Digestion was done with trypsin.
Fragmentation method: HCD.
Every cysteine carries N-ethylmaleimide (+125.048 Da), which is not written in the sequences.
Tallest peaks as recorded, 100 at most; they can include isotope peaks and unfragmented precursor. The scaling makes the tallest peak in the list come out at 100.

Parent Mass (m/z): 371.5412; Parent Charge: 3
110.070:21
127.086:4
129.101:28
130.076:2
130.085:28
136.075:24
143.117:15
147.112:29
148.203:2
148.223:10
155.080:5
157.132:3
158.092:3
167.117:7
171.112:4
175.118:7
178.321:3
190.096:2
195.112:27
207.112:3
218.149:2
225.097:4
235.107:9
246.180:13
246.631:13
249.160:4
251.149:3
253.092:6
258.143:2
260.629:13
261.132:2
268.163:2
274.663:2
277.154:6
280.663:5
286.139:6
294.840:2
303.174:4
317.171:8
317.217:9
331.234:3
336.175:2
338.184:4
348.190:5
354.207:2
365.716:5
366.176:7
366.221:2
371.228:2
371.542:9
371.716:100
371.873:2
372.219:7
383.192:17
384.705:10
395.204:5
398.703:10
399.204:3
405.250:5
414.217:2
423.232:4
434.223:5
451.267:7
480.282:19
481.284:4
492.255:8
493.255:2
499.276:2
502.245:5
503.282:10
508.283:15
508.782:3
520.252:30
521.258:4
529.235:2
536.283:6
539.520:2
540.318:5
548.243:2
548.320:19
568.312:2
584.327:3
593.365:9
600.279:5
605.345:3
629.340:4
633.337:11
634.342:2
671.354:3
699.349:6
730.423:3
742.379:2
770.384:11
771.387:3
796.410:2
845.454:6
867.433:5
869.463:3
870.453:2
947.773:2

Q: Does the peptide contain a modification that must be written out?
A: None to report.

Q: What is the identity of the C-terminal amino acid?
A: K, that is, lysine.

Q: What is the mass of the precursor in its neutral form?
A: M = (m/z − 1.00728) × 3 = 1111.602 Da.

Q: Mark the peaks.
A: 147.112 y_1 +K, 246.180 y_2 +V, 317.217 y_3 +A, 480.282 y_4 +Y, 593.365 y_5 +L, 730.423 y_6 +H, 365.716 y_6^2+, 845.454 y_7 +D, 423.232 y_7^2+, 508.283 y_9^2+ +GI, 155.080 b_2 +PG, 268.163 b_3 +I, 383.192 b_4 +D, 520.252 b_5 +H, 260.629 b_5^2+, 633.337 b_6 +L, 317.171 b_6^2+, 796.410 b_7 +Y, 398.703 b_7^2+, 867.433 b_8 +A, 434.223 b_8^2+, 129.101 y_1-18, 130.085 y_1-17, 414.217 y_7-18^2+, 499.276 y_9-18^2+, 502.245 b_5-18, 127.086 a_2, 492.255 a_5, 371.542 precursor^3+, 143.117 internal GI-28, 171.112 internal GI, 207.112 internal YA-28, 225.097 internal DH-28, 235.107 internal YA, 249.160 internal LY-28, 251.149 internal HL, 253.092 internal DH, 277.154 internal LY, 286.139 internal GID, 348.190 internal LYA, 366.176 internal IDH, 110.070 H immonium, 136.075 Y immonium, 261.132 b_5^2+ isotope, 366.221 y_6^2+ isotope, 371.873 precursor^3+ isotope, 399.204 b_7^2+ isotope, 481.284 y_4 isotope, 493.255 a_5 isotope, 508.782 y_9^2+ isotope, 521.258 b_5 isotope, 634.342 b_6 isotope

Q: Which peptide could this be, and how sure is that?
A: PGIDHLYAVK
Chance of being right: 99%

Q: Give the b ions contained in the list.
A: b2, b3, b4, b5, b6, b7 and b8.

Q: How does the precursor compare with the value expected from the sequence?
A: Taking 371.5415 as the calculated m/z, the error equals -0.7 ppm.

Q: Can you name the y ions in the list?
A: y1, y2, y3, y4, y5, y6, y7 and y9.

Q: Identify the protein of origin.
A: Saccharopine dehydrogenase [NADP(+), L-glutamate-forming] (B0I71DRAFT_129533, A0A1D8NFU1, Yarrowia lipolytica), residues 126 to 135 (shared; other genes: 4).